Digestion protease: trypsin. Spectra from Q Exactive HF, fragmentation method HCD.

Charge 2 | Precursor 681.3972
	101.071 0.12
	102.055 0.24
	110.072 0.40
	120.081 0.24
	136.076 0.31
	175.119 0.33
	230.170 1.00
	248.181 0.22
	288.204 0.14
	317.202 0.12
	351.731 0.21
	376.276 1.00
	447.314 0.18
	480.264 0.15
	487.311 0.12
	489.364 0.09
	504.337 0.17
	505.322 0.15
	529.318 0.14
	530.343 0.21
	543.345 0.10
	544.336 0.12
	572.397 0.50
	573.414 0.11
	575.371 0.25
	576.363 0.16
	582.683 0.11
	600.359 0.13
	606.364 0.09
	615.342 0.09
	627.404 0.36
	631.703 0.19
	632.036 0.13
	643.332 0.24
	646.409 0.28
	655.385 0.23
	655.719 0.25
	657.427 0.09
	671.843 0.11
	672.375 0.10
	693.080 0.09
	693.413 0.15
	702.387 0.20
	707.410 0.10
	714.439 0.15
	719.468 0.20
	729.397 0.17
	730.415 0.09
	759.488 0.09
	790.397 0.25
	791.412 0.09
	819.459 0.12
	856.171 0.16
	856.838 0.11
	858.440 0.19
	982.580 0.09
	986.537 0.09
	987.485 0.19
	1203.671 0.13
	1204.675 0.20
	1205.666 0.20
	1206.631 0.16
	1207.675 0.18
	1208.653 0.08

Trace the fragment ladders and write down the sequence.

The 2+ precursor ion, m/z 681.3972, has neutral mass 1360.780 Da.

y series (read from the C-terminus; start 19.018, water plus a proton):
y1 376.276: +357.258 = K(+229.16)
y3 572.397: +196.121 = possibly P + V (order not shown)
y4 719.468: +147.071 = F
Last y -> MH+ (whole peptide): 642.32 = a gap (residues unknown)

Reading from the N-terminal end, the b series starts at a proton (1.007):
b1 317.202: +316.195 = S with the terminal +229.16
b2 480.264: +163.062 = Y
b3 643.332: +163.068 = Y
b4 790.397: +147.065 = F
Last b -> MH+ - H2O (whole peptide): 553.38 = a gap (residues unknown)

These steps get as far as [+229.1629]-SYYF{196.121}K[+229.1629], leaving the gaps open.

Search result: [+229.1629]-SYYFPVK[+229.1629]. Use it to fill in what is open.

196.121: PV, 196.121 by calculation
Calculated mass 1360.780 Da; observed 1360.780 Da.

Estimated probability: 0.98
Marked peaks: y1 at 376.276 | y3 at 572.397 | y4 at 719.468 | b1 at 317.202 | b2 at 480.264 | b3 at 643.332 | b4 at 790.397 | a3 at 615.342 | imm(F) at 120.081 | imm(Y) at 136.076 | cleaved tag at 230.170